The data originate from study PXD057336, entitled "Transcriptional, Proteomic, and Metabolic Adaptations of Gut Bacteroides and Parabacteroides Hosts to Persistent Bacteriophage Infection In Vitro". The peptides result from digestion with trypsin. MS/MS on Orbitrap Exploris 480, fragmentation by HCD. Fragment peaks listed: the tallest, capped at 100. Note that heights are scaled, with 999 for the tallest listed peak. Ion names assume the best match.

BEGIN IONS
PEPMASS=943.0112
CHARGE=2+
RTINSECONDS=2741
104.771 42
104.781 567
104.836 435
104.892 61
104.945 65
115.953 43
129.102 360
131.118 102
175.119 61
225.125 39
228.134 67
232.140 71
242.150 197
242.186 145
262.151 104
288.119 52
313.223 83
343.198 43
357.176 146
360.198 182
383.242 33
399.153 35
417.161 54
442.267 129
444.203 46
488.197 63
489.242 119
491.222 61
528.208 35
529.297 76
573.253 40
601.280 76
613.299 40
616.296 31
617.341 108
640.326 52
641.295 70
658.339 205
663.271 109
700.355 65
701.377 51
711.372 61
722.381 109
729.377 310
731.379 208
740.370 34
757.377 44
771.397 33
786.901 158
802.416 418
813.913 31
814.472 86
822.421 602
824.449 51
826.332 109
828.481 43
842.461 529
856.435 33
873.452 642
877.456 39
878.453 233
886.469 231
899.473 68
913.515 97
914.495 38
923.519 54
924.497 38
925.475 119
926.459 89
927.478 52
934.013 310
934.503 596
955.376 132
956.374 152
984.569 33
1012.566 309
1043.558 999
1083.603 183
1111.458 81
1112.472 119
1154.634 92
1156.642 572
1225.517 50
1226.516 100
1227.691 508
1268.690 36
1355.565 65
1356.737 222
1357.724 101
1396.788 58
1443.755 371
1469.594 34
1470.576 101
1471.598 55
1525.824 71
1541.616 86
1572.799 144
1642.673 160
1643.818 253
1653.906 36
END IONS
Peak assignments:
  175.12 y(1) +R
  232.14 y(2) +G
  360.20 y(3) +Q
  489.24 y(4) +E
  617.34 y(5) +K
  731.38 y(6) +N
  802.42 y(7) +A
  873.45 y(8) +A
  1043.56 y(10) +VA
  1156.64 y(11) +L
  1227.69 y(12) +A
  1443.76 y(14) +SE
  722.38 y(14)++
  1572.80 y(15) +E
  786.90 y(15)++
  822.42 y(16)++ +A
  886.47 y(17)++ +K
  242.19 b(2) +LK
  313.22 b(3) +A
  442.27 b(4) +E
  529.30 b(5) +S
  658.34 b(6) +E
  729.38 b(7) +A
  842.46 b(8) +L
  1012.57 b(10) +VA
  1083.60 b(11) +A
  1154.63 b(12) +A
  1268.69 b(13) +N
  1396.79 b(14) +K
  1525.82 b(15) +E
  856.44 y(8)-NH3
  813.91 y(16)-NH3++
  877.46 y(17)-H2O++
  640.33 b(6)-H2O
  711.37 b(7)-H2O
  824.45 b(8)-H2O
  923.52 b(9)-H2O
  924.50 b(9)-NH3
  984.57 a(10)
  934.01 prec-H2O++
  934.50 prec-NH3++
  288.12 internal-AES
  417.16 internal-AESE
Peptide: LKAESEALVAAANKEQGR - 0.99
Formula: C79H137N25O28
Precursor error: +0.7 ppm
Matched intensity: 61%
Bond coverage: 16 of 17
Observed mass: 1884.008 Da
Likely interfering peptide: LQTADENGVEYGDNDSR (2+, m/z 941.91): b(2) 242.15, y(2) 262.15, b(3) 343.20, y(4) 491.22, y(6) 663.27, y(7) 826.33, y(8) 955.38, y(10) 1111.46